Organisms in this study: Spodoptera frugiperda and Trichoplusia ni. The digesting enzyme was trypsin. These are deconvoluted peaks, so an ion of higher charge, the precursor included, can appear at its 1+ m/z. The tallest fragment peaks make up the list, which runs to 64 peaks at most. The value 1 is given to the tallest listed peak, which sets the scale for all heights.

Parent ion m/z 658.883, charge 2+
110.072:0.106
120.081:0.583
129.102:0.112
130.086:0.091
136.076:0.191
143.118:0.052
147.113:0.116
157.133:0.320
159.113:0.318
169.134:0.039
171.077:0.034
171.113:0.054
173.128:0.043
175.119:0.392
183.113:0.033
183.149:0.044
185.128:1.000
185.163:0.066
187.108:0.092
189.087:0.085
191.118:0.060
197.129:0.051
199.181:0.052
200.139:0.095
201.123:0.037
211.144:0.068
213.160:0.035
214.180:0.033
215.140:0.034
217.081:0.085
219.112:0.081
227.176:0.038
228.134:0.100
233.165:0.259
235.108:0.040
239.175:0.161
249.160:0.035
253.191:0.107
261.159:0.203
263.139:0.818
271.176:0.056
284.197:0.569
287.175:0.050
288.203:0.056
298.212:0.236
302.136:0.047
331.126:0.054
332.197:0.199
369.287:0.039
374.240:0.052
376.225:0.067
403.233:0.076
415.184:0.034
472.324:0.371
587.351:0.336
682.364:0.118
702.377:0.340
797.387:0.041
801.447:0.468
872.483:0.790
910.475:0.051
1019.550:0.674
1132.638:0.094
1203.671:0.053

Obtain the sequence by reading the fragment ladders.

A precursor at m/z 658.883 with charge 2+ means a neutral mass of 1315.751 Da.

y series from the C-terminal end, starting value H2O + H+ (19.018):
y1 175.119: +156.101 = R
y2 288.203: +113.084 = L/I
y4 472.324: +184.121 = a gap that could be A + L/I
y5 587.351: +115.027 = D
y6 702.377: +115.026 = D
y7 801.447: +99.070 = V
y8 872.483: +71.036 = A
y9 1019.550: +147.067 = F
y10 1132.638: +113.088 = L/I
y11 1203.671: +71.033 = A
Mass difference, last y ion to MH+: 113.09 = L/I

b ladder, read from the N-terminal end, beginning with a proton (1.007):
b2 185.128: +184.121 = a gap that could be A + L/I
b3 298.212: +113.084 = L/I

Reading, N- to C-terminus: LALFAVDD<gap 184.121>LR (unresolved stretches are given as masses). Read L as L or I.

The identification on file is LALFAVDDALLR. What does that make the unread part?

AL weighs 184.121, for the gap of 184.121.
The peptide's calculated mass is 1315.750 Da.

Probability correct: 0.99
Marked peaks: y(1) at 175.119, y(2) at 288.203, y(4) at 472.324, y(5) at 587.351, y(6) at 702.377, y(7) at 801.447, y(8) at 872.483, y(9) at 1019.550, y(10) at 1132.638, y(11) at 1203.671, b(2) at 185.128, b(3) at 298.212, y(2)-NH3 at 271.176, a(2) at 157.133, int(AV-CO) at 143.118, int(AV) at 171.113, int(FA-CO) at 191.118, int(LL-CO) at 199.181, int(FA) at 219.112, int(LL) at 227.176, int(LF-CO) at 233.165, int(LF) at 261.159, int(ALF) at 332.197, int(ALFA) at 403.233, int(DDAL) at 415.184, imm F at 120.081